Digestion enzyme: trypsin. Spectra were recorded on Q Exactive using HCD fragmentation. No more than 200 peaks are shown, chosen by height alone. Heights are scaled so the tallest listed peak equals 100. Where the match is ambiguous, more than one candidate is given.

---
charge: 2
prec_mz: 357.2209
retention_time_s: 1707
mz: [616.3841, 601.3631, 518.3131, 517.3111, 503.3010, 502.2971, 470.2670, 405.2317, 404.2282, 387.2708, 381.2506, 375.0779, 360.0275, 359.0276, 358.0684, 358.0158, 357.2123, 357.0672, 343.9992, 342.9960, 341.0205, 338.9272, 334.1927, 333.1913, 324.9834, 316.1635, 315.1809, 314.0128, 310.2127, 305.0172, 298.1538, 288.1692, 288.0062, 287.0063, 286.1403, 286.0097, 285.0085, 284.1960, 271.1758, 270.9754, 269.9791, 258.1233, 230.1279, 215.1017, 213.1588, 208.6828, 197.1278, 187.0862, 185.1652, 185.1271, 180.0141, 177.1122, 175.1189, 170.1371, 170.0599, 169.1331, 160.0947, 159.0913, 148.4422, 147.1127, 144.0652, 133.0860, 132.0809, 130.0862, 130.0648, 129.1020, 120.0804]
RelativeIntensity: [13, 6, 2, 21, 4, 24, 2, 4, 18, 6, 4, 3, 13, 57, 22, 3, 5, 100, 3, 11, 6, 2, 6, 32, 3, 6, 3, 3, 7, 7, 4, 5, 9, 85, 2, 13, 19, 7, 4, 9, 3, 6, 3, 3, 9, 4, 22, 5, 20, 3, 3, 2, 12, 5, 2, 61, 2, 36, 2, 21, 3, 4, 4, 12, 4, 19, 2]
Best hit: PVLASAR (almost certain, 99%)
Mods: none | Chemical formula: C31H56N10O9 | Calculated monoisotopic mass: 712.4232 Da | Precursor mass error: +5.7 ppm | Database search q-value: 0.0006 | Protein: Uricase (BJF96_g1871, A0A2J8EDF5) | Organism: Verticillium dahliae | Measured neutral mass: 712.427 Da
Fragment assignments: 175.1189 y1, 333.1913 y3, 404.2282 y4, 517.3111 y5, 616.3841 y6, 197.1278 b2, 310.2127 b3, 381.2506 b4, 315.1809 y3-H2O, 316.1635 y3-NH3, 169.1331 a2, 284.1960 int. VLA, 170.1371 a2 M+1, 334.1927 y3 M+1, 405.2317 y4 M+1, 518.3131 y5 M+1